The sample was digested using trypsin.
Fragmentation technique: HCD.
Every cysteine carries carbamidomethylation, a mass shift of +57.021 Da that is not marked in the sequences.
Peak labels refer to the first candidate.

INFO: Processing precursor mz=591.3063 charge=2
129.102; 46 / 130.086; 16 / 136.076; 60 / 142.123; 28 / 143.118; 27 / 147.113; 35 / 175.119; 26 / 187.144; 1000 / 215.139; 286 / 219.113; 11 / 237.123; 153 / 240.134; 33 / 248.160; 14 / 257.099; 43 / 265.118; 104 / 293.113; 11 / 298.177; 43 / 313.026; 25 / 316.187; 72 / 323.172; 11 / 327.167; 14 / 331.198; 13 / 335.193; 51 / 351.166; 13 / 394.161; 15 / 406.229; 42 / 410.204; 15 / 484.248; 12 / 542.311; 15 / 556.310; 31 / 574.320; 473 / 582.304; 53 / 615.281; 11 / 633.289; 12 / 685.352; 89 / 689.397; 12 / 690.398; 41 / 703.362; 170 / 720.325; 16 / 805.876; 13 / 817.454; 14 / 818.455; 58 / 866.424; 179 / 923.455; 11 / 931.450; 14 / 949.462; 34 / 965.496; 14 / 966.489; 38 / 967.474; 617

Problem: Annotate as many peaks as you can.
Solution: a2 at 187.14; y9 at 967.47; y6 at 574.32; b2 at 215.14; y8 at 866.42; y7 at 703.36; int(TY-CO) at 237.12; int(TY) at 265.12; y7-H2O at 685.35; b3 at 316.19; imm(Y) at 136.08; parent-H2O^2+ at 582.30; y3 at 335.19; y1-H2O at 129.10; b3-H2O at 298.18; y4 at 406.23; y1 at 147.11; y9-H2O at 949.46; int(PAA) at 240.13; y6-H2O at 556.31; y1-NH3 at 130.09; int(TYQ[+0.9840]) at 394.16; int(PAAS) at 327.17; y2 at 248.16; int(YQ[+0.9840]) at 293.11

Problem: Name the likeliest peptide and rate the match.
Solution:
1. TITYQ[+0.9840]PAASTK [99%]